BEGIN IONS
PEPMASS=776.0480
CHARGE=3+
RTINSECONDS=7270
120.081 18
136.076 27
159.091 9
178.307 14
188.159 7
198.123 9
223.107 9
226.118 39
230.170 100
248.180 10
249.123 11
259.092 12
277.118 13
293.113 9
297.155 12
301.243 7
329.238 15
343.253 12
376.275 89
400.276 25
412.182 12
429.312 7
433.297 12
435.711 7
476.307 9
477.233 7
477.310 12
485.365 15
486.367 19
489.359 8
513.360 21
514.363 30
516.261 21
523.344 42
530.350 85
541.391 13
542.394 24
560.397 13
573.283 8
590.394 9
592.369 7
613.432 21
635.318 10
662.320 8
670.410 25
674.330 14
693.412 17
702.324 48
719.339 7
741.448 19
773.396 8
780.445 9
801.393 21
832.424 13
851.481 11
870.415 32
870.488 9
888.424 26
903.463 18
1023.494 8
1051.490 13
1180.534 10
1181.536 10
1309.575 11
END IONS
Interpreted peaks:
376.275,y1 +K(+229.16)
523.344,y2 +F
670.410,y3 +F
741.448,y4 +A
870.488,y5 +E
516.261,b3 +(+229.16)-NGD
573.283,b4 +G
702.324,b5 +E
801.393,b6 +V
888.424,b7 +S
1051.490,b8 +Y
1180.534,b9 +E
1309.575,b10 +E
870.415,b7-H2O
674.330,a5
773.396,a6
1023.494,a8
120.081,immonium F
136.076,immonium Y
230.170,intact tag
1181.536,b9 isotope
Assignment: (+229.16)-NGDGEVSYEEFEAFFK(+229.16) [high]
Modifications: a TMT 6/10/11-plex tag on the N-terminus and a TMT 6/10/11-plex tag on K16; Monoisotopic mass: 2325.1207 Da; Precursor error: +0.6 ppm; Neutral mass: 2325.122 Da; Order not shown by the fragments: N1-D3

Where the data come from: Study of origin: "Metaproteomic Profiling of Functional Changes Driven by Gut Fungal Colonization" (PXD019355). The material is from Mus musculus. Recorded for this sample: material: jejunal tissue. Protease used: trypsin. Recorded with HCD fragmentation (instrument: Orbitrap Fusion Lumos).